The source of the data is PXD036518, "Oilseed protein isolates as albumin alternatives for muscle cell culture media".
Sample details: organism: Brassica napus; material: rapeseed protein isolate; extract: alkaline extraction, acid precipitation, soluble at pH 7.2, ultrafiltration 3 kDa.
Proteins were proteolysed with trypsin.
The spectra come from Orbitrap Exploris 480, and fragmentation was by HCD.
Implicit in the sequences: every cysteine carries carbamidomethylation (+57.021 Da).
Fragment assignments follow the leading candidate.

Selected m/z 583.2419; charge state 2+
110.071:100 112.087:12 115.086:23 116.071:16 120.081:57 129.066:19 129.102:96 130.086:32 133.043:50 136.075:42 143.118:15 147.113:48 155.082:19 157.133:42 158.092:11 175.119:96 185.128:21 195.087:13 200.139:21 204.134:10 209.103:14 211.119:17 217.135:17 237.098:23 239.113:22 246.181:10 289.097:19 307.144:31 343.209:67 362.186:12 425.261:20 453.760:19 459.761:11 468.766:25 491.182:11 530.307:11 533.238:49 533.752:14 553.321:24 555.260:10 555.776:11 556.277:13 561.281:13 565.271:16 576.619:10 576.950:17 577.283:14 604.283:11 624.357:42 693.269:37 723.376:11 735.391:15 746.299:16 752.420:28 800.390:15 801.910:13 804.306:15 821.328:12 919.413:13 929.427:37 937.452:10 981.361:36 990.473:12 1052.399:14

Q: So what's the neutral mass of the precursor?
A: With 1.00728 as the proton mass, (m/z − 1.00728) × 2 = 1164.469 Da.

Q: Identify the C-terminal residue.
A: K, lysine.

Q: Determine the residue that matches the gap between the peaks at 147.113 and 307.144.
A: Between the peaks lies a gap of 160.031, matching cysteine (C) with carbamidomethylation, for which the residue mass is 160.031.

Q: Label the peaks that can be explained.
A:
* 147.113 = y1
* 307.144 = y2
* 533.238 = y4
* 693.269 = y5
* 821.328 = y6
* 981.361 = y7
* 491.182 = y7^2
* 1052.399 = y8
* 185.128 = b2
* 129.102 = y1-H2O
* 130.086 = y1-NH3
* 804.306 = y6-NH3
* 157.133 = a2
* 133.043 = immonium C(cam)

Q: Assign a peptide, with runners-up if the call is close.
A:
* LACQCPECK (firm)

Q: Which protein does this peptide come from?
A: EGF-like calcium-binding domain-containing protein (HID58_058689, A0ABQ7ZRG1, Brassica napus), residues 528 to 536 (other genes whose proteins hold it: 3).